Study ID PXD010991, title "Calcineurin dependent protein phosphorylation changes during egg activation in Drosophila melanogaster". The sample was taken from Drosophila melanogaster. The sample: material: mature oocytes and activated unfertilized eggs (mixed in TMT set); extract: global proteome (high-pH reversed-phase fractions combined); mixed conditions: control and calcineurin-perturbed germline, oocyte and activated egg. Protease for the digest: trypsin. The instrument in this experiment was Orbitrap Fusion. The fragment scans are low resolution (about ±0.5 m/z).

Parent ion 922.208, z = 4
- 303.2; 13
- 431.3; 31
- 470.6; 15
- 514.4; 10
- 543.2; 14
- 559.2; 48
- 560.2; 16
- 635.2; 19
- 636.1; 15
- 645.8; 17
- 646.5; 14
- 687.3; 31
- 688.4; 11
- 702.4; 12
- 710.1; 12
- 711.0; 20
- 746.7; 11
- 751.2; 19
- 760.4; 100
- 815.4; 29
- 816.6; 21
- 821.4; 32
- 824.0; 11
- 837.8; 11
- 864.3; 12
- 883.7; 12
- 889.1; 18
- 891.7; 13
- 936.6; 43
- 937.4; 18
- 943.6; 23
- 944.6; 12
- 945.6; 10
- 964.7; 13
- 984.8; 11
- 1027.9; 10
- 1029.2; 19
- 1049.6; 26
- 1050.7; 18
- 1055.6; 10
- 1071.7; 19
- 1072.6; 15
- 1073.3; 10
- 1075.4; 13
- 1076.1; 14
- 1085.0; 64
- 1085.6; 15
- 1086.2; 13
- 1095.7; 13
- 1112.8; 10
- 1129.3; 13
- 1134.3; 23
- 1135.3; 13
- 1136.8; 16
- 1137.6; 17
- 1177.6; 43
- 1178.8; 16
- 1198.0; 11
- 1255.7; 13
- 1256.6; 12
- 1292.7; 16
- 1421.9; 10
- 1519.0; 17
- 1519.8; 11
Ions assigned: [(303.2, "y2+"), (431.3, "y3+"), (559.2, "y4+"), (560.2, "y4+ 13C"), (635.2, "b4+"), (687.3, "y5+"), (688.4, "y5+ 13C"), (815.4, "y6+"), (821.4, "b5+"), (936.6, "b6+"), (943.6, "y7+"), (1027.9, "y16++"), (1049.6, "b7+"), (1050.7, "b7+ 13C"), (1071.7, "y8+"), (1085.0, "y17++"), (1134.3, "y18++"), (1136.8, "b17++"), (1177.6, "b8+"), (1178.8, "b8+ 13C"), (1198.0, "y19++")]
Call: (tmt)-NYGAWDLQNQVLQQQQQQSQQQQQQQQR - 99%
Formula: C151[13C]4H242N51[15N]O53 | Monoisotopic mass: 3684.7944 Da | Source protein: LP18708p (nocte, Q9W2U7)